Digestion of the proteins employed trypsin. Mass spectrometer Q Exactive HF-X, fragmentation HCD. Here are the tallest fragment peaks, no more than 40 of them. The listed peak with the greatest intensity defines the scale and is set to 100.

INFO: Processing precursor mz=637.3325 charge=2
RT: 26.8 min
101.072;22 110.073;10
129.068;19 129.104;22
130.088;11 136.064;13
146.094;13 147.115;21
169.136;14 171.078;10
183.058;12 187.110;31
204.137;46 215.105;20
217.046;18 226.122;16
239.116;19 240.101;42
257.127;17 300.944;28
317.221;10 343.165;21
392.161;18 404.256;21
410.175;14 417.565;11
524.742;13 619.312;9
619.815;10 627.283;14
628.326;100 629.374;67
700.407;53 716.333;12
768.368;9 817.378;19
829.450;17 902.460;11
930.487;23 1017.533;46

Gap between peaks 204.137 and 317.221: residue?
A residue mass of 113.084, that of leucine or isoleucine (L/I), matches the observed gap of 113.084.

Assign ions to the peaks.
{"y(1)+ +K": 147.115, "y(2)+ +G": 204.137, "y(3)+ +I": 317.221, "y(4)+ +S": 404.256, "y(6)+ +PQ": 629.374, "y(7)+ +A": 700.407, "y(8)+ +E": 829.450, "y(9)+ +T": 930.487, "y(10)+ +S": 1017.533, "b(2)+ +QQ": 257.127, "y(1)-H2O+": 129.104, "y(1)-NH3+": 130.088, "y(2)-NH3+": 187.110, "b(2)-H2O+": 239.116, "b(2)-NH3+": 240.101, "b(6)-H2O+": 627.283, "a(1)+": 101.072, "precursor-H2O++": 628.326, "int(PQ)": 226.122}

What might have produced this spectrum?
QQSTEAPQSIGK - 0.99

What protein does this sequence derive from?
Fructose-specific PTS transporter subunit EIIC (KII88_03455, A0AB35FY79, Leuconostoc gelidum), residues 273 to 284; the same sequence is also encoded elsewhere (other genes: 2).

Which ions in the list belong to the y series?
y1, y2, y3, y4, y6, y7, y8, y9 and y10.

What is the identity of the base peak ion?
That peak, m/z 628.326, is precursor-H2O++: the whole peptide after loss of water.

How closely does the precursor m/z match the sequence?
The m/z calculates to 637.3228, so the error is +15.3 ppm.